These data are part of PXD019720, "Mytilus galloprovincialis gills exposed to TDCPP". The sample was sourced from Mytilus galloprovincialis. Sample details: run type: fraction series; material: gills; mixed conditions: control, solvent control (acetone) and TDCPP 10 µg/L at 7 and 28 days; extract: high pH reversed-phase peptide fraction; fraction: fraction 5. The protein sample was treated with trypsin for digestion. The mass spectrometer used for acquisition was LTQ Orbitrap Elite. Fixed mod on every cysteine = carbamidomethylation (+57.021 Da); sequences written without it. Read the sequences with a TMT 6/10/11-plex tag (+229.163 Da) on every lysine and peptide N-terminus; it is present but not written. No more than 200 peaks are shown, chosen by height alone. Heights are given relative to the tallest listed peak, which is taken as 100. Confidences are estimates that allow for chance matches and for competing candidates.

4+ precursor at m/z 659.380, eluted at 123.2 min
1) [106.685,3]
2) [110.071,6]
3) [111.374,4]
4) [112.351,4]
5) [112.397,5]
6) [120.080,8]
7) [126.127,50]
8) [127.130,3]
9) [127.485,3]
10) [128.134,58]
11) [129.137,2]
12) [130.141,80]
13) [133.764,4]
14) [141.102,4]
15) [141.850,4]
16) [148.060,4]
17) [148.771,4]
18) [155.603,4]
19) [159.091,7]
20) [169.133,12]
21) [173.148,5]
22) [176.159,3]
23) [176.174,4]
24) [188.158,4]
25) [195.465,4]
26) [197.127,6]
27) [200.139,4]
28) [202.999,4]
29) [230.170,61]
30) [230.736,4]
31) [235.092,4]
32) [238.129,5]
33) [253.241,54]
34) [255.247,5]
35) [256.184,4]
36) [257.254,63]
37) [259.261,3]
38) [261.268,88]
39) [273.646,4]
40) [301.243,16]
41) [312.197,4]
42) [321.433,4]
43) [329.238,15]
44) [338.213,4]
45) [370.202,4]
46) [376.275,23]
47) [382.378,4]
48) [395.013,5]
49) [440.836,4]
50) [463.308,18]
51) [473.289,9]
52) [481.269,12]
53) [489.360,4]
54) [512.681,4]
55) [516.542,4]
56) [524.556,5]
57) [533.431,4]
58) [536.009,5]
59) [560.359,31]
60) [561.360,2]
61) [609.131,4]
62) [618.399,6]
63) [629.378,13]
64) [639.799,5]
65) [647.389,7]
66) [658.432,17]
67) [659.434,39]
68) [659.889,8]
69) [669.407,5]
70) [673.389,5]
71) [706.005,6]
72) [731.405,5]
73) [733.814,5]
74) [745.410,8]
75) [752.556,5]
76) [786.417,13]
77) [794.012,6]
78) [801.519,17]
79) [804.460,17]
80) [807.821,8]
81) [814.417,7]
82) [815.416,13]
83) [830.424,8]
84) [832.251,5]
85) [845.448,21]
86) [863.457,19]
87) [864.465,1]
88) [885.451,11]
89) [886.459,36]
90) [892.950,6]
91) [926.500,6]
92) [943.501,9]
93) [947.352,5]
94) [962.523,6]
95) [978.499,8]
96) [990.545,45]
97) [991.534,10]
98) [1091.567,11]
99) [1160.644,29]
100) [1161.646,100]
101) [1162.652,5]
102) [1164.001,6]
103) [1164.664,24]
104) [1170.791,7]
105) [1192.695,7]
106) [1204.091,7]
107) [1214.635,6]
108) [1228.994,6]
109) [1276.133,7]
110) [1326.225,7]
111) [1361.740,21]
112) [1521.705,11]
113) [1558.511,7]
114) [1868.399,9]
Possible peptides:
1) VKDPQYDGVVIVTDSPSK	0.99
Mods: only the fixed ones | Molecular formula: C110[13C]12H199N24[15N]3O36 | Calculated monoisotopic mass: 2633.4885 Da | Backbone bonds with an ion: 9 of 17 | Neutral mass: 2633.491 Da | Order not shown by the fragments: K2-D3, P4-G8, V9-I11, T13-D14
Labelled peaks:
376.275	y1 +K
463.308	y2 +S
560.359	y3 +P
647.389	y4 +S
863.457	y6 +TD
962.523	y7 +V
329.238	b1 +V
801.519	b3 +KD
1361.740	b8
629.378	y4-H2O
845.448	y6-H2O
301.243	a1
230.170	cleaved tag
126.127	tag reporter
127.130	tag reporter
128.134	tag reporter
129.137	tag reporter
130.141	tag reporter
561.360	y3 isotope
864.465	y6 isotope